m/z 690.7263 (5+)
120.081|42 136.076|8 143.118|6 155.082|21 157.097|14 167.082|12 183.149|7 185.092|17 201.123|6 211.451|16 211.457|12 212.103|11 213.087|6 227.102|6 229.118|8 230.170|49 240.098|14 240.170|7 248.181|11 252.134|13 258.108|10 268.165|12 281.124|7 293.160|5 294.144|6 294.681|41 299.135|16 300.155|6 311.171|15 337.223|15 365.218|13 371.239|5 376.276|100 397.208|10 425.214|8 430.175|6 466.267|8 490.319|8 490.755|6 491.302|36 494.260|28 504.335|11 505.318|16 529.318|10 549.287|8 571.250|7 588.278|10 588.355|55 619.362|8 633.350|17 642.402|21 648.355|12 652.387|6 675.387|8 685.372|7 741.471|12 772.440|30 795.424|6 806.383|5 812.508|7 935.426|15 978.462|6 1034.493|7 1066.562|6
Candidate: NPVNYFAEVEQMAFDPSNMPPGIEPSPDK[+229.1629]
ID confidence: good, 90%
Modified residues: a TMT 6/10/11-plex tag on K29
Formula: C151[13C]4H230N35[15N]O49S2
Calculated mass: 3448.6158 Da
Intensity explained: 75%
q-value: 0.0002
Precursor neutral mass: 3448.595 Da
Stretches of unproven order: N1-P2, F6-A7, E10-M19, P20-E24
Ion assignments: 376.276 is y(1), 588.355 is y(3), 230.170 is cleaved tag, 120.081 is imm. F, 294.681 is y(3) 2+, 491.302 is y(2), 772.440 is y(5), 494.260 is internal PPGIE, 155.082 is internal PG, 185.092 is internal PS, 633.350 is y(10) 2+, 299.135 is internal PSN, 935.426 is b(8), 311.171 is b(3), 240.098 is internal EQ-H2O, 157.097 is internal PS-CO, 252.134 is internal PPG, 365.218 is internal PPGI, 268.165 is internal PGI, 167.082 is internal PS-H2O, 212.103 is b(2), 397.208 is internal PGIE, 258.108 is internal EQ, 588.278 is b(5), 675.387 is y(4), 425.214 is b(4), 136.076 is imm. Y, 229.118 is internal EV, 1034.493 is b(9), 281.124 is internal PSN-H2O, 571.250 is b(5)-NH3, 294.144 is b(3)-NH3, 227.102 is internal EP, 213.087 is internal DP, 201.123 is internal EV-CO, 430.175 is internal PSNM, 300.155 is internal AEV, 293.160 is b(3)-H2O, 806.383 is b(7)

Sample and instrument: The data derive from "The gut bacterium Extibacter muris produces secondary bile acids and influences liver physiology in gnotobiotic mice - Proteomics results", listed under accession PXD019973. This sample is of Mus musculus origin. Experimental condition: material: liver. Digestion enzyme: trypsin. Analysis was carried out on Q Exactive HF.